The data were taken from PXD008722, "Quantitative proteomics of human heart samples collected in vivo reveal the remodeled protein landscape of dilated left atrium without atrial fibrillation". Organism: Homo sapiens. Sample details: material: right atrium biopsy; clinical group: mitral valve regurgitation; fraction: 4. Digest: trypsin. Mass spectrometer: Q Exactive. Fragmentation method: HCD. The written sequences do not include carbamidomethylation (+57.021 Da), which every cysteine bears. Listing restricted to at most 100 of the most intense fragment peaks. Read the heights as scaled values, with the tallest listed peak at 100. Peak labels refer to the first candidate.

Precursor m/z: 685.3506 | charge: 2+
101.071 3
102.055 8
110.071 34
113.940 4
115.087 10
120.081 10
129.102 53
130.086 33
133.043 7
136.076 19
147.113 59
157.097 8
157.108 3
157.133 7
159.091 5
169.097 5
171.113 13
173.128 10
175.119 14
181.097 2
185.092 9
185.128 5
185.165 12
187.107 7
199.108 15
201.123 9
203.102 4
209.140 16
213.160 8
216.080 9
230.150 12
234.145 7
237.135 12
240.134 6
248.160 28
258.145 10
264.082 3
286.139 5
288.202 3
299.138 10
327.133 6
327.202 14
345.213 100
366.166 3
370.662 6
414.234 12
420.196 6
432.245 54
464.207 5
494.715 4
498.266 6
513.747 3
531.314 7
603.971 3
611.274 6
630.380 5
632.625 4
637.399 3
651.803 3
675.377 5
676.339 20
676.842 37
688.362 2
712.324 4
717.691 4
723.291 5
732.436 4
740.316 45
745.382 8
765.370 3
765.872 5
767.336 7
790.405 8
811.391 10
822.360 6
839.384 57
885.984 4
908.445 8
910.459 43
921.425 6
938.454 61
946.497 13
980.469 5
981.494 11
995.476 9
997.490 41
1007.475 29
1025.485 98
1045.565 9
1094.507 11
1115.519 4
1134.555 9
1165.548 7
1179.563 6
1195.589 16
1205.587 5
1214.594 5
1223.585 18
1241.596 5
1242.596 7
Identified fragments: 147.113 y1 +K, 248.160 y2 +T, 345.213 y3 +P, 432.245 y4 +S, 531.314 y5 +V, 630.380 y6 +V, 464.207 b3 +RFC, 611.274 b4 +F, 740.316 b5 +E, 370.662 b5^2+, 839.384 b6 +V, 420.196 b6^2+, 938.454 b7 +V, 1025.485 b8 +S, 1223.585 b10 +PT, 129.102 y1-H2O, 130.086 y1-NH3, 230.150 y2-H2O, 327.202 y3-H2O, 414.234 y4-H2O, 1195.589 y10-H2O, 723.291 b5-NH3, 822.360 b6-NH3, 921.425 b7-NH3, 1007.475 b8-H2O, 712.324 a5, 811.391 a6, 910.459 a7, 997.490 a8, 676.339 precursor-H2O^2+, 676.842 precursor-NH3^2+, 157.097 int. SP-CO, 169.097 int. VS-H2O, 171.113 int. PT-CO, 181.097 int. PT-H2O, 185.092 int. SP, 187.107 int. VS, 199.108 int. PT, 286.139 int. SPT, 102.055 Imm-E, 120.081 Imm-F, 133.043 Imm-C(cam)
What it could be:
  RFCFEVVSPTK (secure)
Mods: only the fixed ones; Calculated mass: 1368.6860 Da; Precursor mass error: +0.5 ppm; Matched intensity: 70%; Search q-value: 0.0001; Source protein: Arf-GAP with coiled-coil, ANK repeat and PH domain-containing protein 2 (ACAP2, Q15057); Residues: 327-337; Species: Homo sapiens; Precursor neutral mass: 1368.687 Da